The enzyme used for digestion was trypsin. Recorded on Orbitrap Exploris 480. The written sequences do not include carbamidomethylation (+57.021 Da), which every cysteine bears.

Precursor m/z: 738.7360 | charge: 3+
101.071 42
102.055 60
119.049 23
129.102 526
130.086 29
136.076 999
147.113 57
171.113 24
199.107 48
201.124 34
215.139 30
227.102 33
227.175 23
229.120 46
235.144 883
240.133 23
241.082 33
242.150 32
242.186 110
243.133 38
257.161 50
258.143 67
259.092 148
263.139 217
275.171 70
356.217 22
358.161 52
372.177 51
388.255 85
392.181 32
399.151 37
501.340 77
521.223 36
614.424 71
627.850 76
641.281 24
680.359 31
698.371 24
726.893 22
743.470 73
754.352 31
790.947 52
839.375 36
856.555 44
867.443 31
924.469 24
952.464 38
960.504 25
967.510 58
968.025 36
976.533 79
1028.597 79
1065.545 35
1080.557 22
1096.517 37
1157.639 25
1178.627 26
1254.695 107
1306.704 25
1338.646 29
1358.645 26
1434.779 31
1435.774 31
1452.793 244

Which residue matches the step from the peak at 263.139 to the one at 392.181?
The match is glutamate (E): gap 129.042, residue mass 129.043.

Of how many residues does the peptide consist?
Residue count: 19.

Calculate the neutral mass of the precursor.
From (m/z − 1.00728) × 3 we get 2213.186 Da.

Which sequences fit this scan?
YVEELKPTPEGDLEILLQK
Assignment confidence: 99%
Other possibilities: -

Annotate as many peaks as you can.
  101.071 imm Q
  102.055 imm E
  129.102 y1-H2O
  130.086 y1-NH3
  136.076 imm Y
  147.113 y1
  171.113 internal PT-CO
  199.107 internal PT
  201.124 internal VE-CO
  215.139 internal EL-CO
  227.102 internal PE
  227.175 internal IL
  229.120 internal VE
  235.144 a2
  241.082 internal EE-H2O
  242.150 internal LQ
  242.186 internal LK
  243.133 internal EL
  257.161 y2-H2O
  258.143 y2-NH3
  259.092 internal EE
  263.139 b2
  275.171 y2
  356.217 internal LEI
  358.161 internal VEE
  372.177 internal EEL
  388.255 y3
  392.181 b3
  399.151 internal PEGD
  501.340 y4
  521.223 b4
  614.424 y5
  627.850 y11^2
  641.281 internal PEGDLE
  726.893 y13^2
  743.470 y6
  790.947 y14^2
  856.555 y7
  960.504 b8
  968.025 y17-NH3^2
  976.533 y17^2
  1028.597 y9
  1157.639 y10
  1254.695 y11
  1358.645 b12
  1434.779 y13-H2O
  1435.774 y13-NH3
  1452.793 y13

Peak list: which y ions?
y1, y2, y3, y4, y5, y6, y7, y9, y10, y11, y13, y14 and y17.

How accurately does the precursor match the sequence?
From the calculated m/z, 738.7350, an error of +1.4 ppm follows.